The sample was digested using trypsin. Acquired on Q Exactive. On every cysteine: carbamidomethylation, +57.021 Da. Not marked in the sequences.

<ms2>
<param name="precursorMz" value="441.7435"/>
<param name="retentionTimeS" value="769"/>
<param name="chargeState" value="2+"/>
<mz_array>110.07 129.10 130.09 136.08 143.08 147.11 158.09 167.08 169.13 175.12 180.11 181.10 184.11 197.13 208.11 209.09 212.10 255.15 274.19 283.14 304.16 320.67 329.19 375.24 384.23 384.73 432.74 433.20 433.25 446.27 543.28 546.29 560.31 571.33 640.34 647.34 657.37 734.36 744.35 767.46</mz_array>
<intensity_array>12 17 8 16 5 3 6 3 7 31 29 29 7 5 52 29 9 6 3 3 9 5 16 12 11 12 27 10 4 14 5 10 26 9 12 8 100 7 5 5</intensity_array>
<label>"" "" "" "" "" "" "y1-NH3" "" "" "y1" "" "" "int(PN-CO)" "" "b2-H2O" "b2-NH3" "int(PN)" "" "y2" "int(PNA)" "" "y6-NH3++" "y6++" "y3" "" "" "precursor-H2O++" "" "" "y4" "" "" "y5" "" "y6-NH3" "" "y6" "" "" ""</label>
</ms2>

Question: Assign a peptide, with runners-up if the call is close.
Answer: QPPNATVR
Estimated probability: 99%

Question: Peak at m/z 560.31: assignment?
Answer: The ion at m/z 560.31 is y5, corresponding to the last 5 residues (NATVR), charge 1+.

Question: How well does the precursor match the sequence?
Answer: Computed m/z 441.7432, giving +0.6 ppm error.